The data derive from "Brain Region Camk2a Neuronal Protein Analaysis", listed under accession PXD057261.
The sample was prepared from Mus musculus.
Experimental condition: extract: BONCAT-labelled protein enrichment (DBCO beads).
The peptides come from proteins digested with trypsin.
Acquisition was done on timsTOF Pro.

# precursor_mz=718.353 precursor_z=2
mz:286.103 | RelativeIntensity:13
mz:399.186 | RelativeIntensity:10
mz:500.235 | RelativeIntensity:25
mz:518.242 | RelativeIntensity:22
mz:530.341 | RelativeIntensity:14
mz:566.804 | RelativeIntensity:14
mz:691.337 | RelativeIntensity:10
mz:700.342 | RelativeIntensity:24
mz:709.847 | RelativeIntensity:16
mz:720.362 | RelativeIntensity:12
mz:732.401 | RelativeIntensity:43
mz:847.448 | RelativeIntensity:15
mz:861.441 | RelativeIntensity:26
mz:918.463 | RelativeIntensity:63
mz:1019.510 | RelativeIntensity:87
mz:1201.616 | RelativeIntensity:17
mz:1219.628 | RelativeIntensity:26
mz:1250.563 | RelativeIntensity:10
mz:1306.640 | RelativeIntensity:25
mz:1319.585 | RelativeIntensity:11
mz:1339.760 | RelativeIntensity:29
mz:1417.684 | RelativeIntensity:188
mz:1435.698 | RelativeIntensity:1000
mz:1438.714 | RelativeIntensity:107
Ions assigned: 530.341 -> y_4, 732.401 -> y_6, 861.441 -> y_7, 918.463 -> y_8, 1019.510 -> y_9, 566.804 -> y_10(2+), 1219.628 -> y_11, 518.242 -> b_5, 1201.616 -> y_11-H2O, 286.103 -> b_3-H2O, 399.186 -> b_4-H2O, 500.235 -> b_5-H2O, 709.847 -> precursor-NH3(2+), 1435.698 -> precursor
Best match: ESSLTGESDQVRK
Confidence: 99%
Molecular formula: C57H98N18O25
Intensity explained: 76%
Bond coverage: 7 of 12
Protein match: Plasma membrane calcium-transporting ATPase 2 (Atp2b2, Q9R0K7)
Organism: Mus musculus
Specificity: one end was not made by the enzyme
Order not shown by the fragments: E1-S2, S8-D9, Q10-K13